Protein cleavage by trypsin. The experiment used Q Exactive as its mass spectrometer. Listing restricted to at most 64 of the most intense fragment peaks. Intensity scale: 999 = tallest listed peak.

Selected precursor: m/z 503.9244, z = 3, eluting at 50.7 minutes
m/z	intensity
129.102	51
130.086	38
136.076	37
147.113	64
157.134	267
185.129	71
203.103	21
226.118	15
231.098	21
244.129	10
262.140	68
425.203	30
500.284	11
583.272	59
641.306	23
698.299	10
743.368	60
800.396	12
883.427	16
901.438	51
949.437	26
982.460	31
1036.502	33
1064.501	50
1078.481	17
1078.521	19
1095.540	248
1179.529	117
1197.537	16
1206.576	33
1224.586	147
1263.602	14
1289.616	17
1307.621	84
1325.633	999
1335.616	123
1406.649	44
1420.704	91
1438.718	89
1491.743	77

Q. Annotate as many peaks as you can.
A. 147.113 = y1; 262.140 = y2; 425.203 = y3; 583.272 = y5; 698.299 = y6; 982.460 = y8; 1095.540 = y9; 1224.586 = y10; 1325.633 = y11; 1438.718 = y12; 185.129 = b2; 129.102 = y1-H2O; 130.086 = y1-NH3; 244.129 = y2-H2O; 1078.521 = y9-NH3; 1206.576 = y10-H2O; 1307.621 = y11-H2O; 1420.704 = y12-H2O; 157.134 = a2; 203.103 = internal TE-CO; 231.098 = internal TE; 500.284 = internal TELR; 136.076 = imm(Y)

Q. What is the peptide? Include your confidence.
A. ALTELRQDGTYDK
Conf.: very strong